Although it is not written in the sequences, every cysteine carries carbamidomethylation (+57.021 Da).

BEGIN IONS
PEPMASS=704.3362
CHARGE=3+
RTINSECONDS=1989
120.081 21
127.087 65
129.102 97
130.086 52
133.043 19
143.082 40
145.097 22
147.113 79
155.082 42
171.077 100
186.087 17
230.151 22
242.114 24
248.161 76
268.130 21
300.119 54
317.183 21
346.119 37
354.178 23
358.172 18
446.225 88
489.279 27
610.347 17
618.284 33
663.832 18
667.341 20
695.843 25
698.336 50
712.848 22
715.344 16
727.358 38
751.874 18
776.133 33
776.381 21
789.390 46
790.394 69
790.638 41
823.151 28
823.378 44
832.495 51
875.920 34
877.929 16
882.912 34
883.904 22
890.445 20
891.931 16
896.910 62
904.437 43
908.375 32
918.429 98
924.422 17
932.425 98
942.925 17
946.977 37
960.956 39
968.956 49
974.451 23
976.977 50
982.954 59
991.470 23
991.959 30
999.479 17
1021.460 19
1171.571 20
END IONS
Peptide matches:
#1 NSREYEELCPRGPGFATK - 0.90
Modified residues: only the fixed ones | Chemical formula: C90H139N27O30S | Theoretical neutral mass: 2109.9902 Da | Explained intensity: 30% | Cleavages seen: 6 of 17 | Protein's organism: Mus musculus
Peaks accounted for: 120.08 = Imm-F | 129.10 = y1-H2O | 130.09 = y1-NH3 | 133.04 = Imm-C(cam) | 147.11 = y1 | 230.15 = y2-H2O | 248.16 = y2 | 698.34 = p-H2O 3+ | 823.38 = b14 2+ | 896.91 = b15 2+ | 908.38 = b7 | 932.43 = b16 2+ | 982.95 = b17 2+ | 1021.46 = b8

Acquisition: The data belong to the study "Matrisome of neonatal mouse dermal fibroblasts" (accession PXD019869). Source organism: Mus musculus. The study compares the protein composition of extracellular matrices deposited in vitro by neonatal mouse dermal fibroblasts from wild-type, Spag17 heterozygous and Spag17 knockout mice. Cell-derived matrices were decellularized and analysed by label-free LC-MS/MS proteomics. Digestion: trypsin. The measurements were made on LTQ Orbitrap Velos.